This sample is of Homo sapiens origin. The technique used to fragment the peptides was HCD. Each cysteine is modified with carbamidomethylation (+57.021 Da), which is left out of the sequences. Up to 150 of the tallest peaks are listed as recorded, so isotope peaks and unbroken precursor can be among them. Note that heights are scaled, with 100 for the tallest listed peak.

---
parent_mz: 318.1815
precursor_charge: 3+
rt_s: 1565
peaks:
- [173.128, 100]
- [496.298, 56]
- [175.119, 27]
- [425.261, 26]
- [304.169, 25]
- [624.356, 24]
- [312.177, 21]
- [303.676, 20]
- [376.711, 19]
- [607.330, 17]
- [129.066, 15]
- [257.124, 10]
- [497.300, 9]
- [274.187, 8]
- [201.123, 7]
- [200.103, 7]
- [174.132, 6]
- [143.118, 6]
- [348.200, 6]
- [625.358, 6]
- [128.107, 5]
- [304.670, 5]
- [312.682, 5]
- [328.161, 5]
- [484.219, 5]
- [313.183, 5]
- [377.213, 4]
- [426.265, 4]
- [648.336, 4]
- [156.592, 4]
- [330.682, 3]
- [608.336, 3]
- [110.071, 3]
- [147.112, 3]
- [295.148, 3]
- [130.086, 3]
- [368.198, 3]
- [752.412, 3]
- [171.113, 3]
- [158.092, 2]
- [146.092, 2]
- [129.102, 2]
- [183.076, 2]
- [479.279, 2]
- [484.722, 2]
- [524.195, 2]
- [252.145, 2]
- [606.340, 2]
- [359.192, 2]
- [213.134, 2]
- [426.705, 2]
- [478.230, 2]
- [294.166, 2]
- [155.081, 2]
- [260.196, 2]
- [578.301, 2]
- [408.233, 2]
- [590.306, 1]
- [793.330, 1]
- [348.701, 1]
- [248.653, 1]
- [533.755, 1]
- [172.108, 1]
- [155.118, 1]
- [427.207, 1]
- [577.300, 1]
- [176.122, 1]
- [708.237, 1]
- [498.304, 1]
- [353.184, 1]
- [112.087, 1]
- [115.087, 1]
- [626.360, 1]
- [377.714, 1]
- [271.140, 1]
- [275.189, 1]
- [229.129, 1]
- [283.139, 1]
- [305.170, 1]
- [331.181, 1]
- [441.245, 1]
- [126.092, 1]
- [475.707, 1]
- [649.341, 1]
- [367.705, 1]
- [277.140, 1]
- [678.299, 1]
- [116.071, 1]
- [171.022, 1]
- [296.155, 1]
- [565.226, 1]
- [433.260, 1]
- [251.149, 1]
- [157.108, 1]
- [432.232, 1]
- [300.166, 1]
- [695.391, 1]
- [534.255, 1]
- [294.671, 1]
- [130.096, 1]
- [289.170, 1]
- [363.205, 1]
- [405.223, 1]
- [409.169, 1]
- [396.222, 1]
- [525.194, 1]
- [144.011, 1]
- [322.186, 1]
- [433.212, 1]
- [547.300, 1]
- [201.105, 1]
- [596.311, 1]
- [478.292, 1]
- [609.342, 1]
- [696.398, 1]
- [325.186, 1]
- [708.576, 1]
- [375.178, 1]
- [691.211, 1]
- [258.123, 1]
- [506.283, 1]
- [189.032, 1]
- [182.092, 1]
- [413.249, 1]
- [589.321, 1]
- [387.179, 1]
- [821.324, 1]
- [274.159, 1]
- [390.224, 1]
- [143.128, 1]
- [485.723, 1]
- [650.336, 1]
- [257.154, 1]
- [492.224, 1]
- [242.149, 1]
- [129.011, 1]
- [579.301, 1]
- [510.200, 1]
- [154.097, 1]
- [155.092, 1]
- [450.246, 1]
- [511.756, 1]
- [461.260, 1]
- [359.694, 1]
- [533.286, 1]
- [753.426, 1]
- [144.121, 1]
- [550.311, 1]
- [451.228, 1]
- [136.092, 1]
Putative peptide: SLGAQALHR
Assignment confidence: 99%
Also possible: none
PTMs: none
Molecular formula: C40H69N15O12
Mass error: -2.5 ppm
Share of listed intensity explained: 77%
Cleavages seen: 8 of 8
From protein: Ankyrin repeat domain-containing protein 16 (ANKRD16, Q6P6B7)
Residues: 237-245
Organism: Homo sapiens
Order taken from the database: none
Peak identities: [(175.119, "y1"), (312.177, "y2"), (156.592, "y2^2"), (425.261, "y3"), (213.134, "y3^2"), (496.298, "y4"), (248.653, "y4^2"), (624.356, "y5"), (695.391, "y6"), (348.200, "y6^2"), (752.412, "y7"), (376.711, "y7^2"), (289.170, "y8^3"), (201.123, "b2"), (157.108, "y1-H2O"), (158.092, "y1-NH3"), (294.166, "y2-H2O"), (295.148, "y2-NH3"), (408.233, "y3-NH3"), (607.330, "y5-NH3"), (304.169, "y5-NH3^2"), (368.198, "y7-NH3^2"), (173.128, "a2"), (129.066, "int GA"), (143.118, "int LG-CO"), (171.113, "int LG"), (172.108, "int AQ-CO"), (200.103, "int AQ"), (242.149, "int LGA"), (251.149, "int LH"), (257.124, "int GAQ"), (271.140, "int AQA"), (322.186, "int ALH"), (328.161, "int GAQA"), (450.246, "int QALH"), (110.071, "H immonium"), (112.087, "R-NH3 immonium"), (144.121, "int LG-CO M+1"), (174.132, "a2 M+1"), (176.122, "y1 M+1"), (201.105, "int AQ M+1"), (304.670, "y5-NH3^2 M+1"), (305.170, "y5-NH3^2 M+2"), (313.183, "y2 M+1"), (348.701, "y6^2 M+1"), (377.213, "y7^2 M+1"), (377.714, "y7^2 M+2"), (426.265, "y3 M+1"), (497.300, "y4 M+1"), (498.304, "y4 M+2"), (608.336, "y5-NH3 M+1"), (609.342, "y5-NH3 M+2"), (625.358, "y5 M+1"), (626.360, "y5 M+2"), (696.398, "y6 M+1")]